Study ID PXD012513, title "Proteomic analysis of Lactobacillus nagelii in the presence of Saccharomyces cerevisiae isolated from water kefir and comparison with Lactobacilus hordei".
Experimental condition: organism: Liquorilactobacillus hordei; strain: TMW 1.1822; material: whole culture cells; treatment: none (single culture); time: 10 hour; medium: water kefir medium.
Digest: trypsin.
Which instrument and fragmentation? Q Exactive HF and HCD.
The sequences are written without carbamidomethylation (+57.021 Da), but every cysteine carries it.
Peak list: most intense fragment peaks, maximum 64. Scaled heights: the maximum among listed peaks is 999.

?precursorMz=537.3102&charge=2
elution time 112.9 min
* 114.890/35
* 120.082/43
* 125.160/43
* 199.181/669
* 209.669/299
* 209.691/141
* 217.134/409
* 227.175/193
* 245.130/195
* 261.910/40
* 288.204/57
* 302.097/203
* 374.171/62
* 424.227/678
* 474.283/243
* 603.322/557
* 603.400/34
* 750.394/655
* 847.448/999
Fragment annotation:
y2 +LR	288.204
y3 +W	474.283
y4 +E	603.322
y5 +F	750.394
y6 +P	847.448
y6^2	424.227
b2 +LL	227.175
a2	199.181
int(PF-CO)	217.134
int(PF)	245.130
int(PFE)	374.171
imm. F	120.082
Sequence: LLPFEWLR
ID confidence: high
Modifications: none
Error: -1.0 ppm
Share of listed intensity explained: 86%
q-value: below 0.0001
Species: Liquorilactobacillus hordei
Observed mass: 1072.606 Da
Order taken from the database: L7-R8